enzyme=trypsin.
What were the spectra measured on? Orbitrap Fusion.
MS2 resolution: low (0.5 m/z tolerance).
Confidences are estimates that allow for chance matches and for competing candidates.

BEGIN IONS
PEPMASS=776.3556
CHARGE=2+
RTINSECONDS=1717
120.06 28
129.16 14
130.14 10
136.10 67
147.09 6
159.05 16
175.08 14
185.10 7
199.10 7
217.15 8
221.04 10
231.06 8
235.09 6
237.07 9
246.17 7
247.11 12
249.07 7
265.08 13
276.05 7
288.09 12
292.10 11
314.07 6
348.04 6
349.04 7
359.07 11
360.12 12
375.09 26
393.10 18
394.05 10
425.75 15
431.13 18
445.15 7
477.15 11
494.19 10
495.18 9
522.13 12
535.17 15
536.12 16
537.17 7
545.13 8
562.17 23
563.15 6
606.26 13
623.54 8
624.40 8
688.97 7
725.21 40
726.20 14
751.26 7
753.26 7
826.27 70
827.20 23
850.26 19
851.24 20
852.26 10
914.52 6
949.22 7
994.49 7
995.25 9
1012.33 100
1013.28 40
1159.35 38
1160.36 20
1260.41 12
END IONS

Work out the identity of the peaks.
y1 +R = 175.08, y2 +A = 246.17, y3 +N = 360.12, y4 +A = 431.13, y5 +M = 562.17, y6 +Y = 725.21, y7 +T = 826.27, y8 +W = 1012.33, y9 +F = 1159.35, y10 +T = 1260.41, b3 +GAY = 292.10, b4 +T = 393.10, y5-NH3 = 545.13, y8-H2O = 994.49, b4-H2O = 375.09, b5-H2O = 522.13, immonium F = 120.06, immonium Y = 136.10, immonium W = 159.05, y5 iso1 = 563.15, y8 iso1 = 1013.28, y9 iso1 = 1160.36

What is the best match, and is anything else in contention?
- GAYTFWTYMANAR [very strong]

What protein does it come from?
Recombination repair protein 1 (Rrp1, P27864, Drosophila melanogaster), residues 623 to 635.

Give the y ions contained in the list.
y1, y2, y3, y4, y5, y6, y7, y8, y9 and y10.